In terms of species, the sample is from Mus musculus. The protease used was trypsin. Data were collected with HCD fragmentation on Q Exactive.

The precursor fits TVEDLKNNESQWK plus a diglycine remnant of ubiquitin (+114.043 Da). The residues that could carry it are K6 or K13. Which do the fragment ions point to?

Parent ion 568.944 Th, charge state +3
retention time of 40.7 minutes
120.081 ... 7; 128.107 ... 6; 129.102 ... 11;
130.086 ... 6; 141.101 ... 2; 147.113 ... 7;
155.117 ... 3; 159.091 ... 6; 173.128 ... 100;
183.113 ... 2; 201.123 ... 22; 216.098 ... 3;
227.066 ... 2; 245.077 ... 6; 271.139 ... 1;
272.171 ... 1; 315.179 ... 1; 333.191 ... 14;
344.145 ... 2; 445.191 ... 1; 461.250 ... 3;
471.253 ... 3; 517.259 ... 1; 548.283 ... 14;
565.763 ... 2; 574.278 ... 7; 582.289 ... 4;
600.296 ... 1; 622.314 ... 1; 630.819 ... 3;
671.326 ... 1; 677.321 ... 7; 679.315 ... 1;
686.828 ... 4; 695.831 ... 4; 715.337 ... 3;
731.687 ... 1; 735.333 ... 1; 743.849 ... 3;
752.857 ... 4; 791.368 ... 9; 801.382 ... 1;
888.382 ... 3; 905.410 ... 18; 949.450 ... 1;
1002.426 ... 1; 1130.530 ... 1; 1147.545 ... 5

K6, not K13, is consistent with y2 at 333.191, y4 at 548.283 and y5 at 677.321. TVEDLK[+114.0429]NNESQWK, with K6 as the site.

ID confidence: 99%
Assignments: y1-H2O (129.102), y1-NH3 (130.086), y1 (147.113), imm W (159.091), a2 (173.128), b2-H2O (183.113), b2 (201.123), int. SQ (216.098), int. ED-H2O (227.066), int. ED (245.077), y2-H2O (315.179), y2 (333.191), int. VED (344.145), b4 (445.191), y3 (461.250), int. DLK[+114.0429] (471.253), y4 (548.283), y8-NH3²⁺ (565.763), y8²⁺ (574.278), int. EDLK[+114.0429] (600.296), y9²⁺ (630.819), y5 (677.321), y11-H2O²⁺ (743.849), y11²⁺ (752.857), y6 (791.368), y7-NH3 (888.382), y7 (905.410), y8-NH3 (1130.530), y8 (1147.545)